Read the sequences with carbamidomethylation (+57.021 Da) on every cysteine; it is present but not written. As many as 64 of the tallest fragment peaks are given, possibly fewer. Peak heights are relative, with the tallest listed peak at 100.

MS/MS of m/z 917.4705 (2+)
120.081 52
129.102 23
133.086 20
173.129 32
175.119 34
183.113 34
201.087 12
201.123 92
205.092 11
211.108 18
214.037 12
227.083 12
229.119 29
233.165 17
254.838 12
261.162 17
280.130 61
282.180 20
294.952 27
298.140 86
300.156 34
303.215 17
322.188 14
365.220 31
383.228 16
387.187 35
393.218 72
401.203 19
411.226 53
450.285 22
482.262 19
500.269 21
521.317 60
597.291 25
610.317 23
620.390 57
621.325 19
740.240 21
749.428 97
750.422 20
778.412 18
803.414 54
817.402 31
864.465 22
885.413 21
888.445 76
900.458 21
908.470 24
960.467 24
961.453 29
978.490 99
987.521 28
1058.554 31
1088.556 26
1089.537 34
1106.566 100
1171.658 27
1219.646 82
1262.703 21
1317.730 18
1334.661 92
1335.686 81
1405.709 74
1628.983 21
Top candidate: EVSLADLQNDEVAFRK
Assignment confidence: firm
PTMs: none; Formula: C79H128N22O28; Monoisotopic mass: 1832.9268 Da; Protein match: Small ribosomal subunit protein eS1 (RPS3A, P61247); Species: Homo sapiens; Neutral mass: 1832.926 Da; Residues the ladder does not order: E1-V2, S3-L4, R15-K16
Ion assignments: 120.081 = imm(F), 129.102 = y1-H2O+, 201.123 = a2+, 211.108 = b2-H2O+, 229.119 = b2+, 298.140 = b3-H2O+, 300.156 = int LAD, 303.215 = y2+, 387.187 = int SLAD, 411.226 = b4-H2O+, 450.285 = y3+, 482.262 = b5-H2O+, 500.269 = b5+, 521.317 = y4+, 597.291 = b6-H2O+, 610.317 = y10++, 620.390 = y5+, 749.428 = y6+, 803.414 = y14++, 864.465 = y7+, 908.470 = prec-H2O++, 978.490 = y8+, 1088.556 = y9-H2O+, 1089.537 = y9-NH3+, 1106.566 = y9+, 1219.646 = y10+, 1334.661 = y11+, 1405.709 = y12+

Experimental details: Sample source (organism): Homo sapiens. Frag. method: HCD.